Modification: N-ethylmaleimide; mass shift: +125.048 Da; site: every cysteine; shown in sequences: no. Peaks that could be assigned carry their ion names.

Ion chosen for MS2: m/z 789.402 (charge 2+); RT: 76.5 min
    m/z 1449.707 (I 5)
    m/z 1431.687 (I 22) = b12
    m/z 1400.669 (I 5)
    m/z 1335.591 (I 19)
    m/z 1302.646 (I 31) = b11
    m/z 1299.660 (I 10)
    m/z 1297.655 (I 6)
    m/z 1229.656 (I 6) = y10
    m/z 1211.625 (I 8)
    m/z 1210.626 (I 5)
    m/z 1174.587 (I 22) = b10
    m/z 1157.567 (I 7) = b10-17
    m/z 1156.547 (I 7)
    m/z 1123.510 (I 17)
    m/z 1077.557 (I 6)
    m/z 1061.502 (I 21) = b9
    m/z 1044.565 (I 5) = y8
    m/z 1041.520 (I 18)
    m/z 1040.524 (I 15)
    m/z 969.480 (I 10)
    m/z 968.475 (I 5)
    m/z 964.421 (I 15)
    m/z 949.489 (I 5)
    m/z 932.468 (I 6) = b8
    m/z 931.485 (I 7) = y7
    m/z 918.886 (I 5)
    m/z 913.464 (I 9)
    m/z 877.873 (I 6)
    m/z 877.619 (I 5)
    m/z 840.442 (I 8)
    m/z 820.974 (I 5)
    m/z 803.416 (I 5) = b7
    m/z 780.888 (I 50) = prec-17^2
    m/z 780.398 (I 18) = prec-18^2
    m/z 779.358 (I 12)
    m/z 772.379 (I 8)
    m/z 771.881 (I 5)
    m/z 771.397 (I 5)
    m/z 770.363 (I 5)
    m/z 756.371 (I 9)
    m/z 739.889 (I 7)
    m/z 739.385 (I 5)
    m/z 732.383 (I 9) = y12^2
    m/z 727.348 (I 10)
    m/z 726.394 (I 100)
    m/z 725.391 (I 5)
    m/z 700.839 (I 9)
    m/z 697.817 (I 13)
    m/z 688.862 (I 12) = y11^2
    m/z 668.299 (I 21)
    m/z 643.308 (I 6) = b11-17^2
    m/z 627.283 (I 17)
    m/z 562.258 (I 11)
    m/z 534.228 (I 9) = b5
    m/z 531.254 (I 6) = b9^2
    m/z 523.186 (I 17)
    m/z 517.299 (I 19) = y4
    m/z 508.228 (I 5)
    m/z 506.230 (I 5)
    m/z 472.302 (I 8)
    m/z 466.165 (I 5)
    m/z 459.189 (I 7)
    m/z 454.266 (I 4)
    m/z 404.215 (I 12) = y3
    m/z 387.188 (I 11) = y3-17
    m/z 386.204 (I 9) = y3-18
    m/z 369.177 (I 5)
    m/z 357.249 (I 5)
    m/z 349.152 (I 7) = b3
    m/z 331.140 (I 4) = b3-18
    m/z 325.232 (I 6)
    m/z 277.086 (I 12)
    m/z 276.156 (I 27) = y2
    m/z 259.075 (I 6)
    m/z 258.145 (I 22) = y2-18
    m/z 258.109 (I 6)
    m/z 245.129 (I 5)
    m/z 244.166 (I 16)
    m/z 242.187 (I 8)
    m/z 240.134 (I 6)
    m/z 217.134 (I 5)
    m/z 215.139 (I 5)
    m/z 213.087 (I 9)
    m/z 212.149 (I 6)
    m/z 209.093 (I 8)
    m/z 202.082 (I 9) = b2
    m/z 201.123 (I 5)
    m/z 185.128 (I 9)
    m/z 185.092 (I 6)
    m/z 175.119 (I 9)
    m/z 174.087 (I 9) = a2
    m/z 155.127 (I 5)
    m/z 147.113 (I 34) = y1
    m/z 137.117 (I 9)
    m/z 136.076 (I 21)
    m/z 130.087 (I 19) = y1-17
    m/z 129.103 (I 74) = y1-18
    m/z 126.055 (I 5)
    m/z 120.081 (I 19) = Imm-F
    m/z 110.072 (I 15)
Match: NSFNAIREELQEK
Match probability: 99%
Modifications: none
Elemental formula: C67H108N20O24
Matched intensity: 43%
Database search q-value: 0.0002
Protein match: LD42724p (Pi3K21B, O18683)
Measured neutral mass: 1576.789 Da

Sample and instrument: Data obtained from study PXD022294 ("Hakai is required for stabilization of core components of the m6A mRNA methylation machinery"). Sample: Drosophila melanogaster. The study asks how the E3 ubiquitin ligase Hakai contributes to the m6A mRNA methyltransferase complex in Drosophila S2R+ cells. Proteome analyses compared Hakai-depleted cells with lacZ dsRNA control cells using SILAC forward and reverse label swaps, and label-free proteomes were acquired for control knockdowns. Sample details: strain: S2R+; material: cells; silac mix: Hakai knockdown (heavy) vs lacZ control knockdown (light), forward. Proteolytic enzyme: trypsin. Instrument and fragmentation method: Q Exactive Plus, HCD.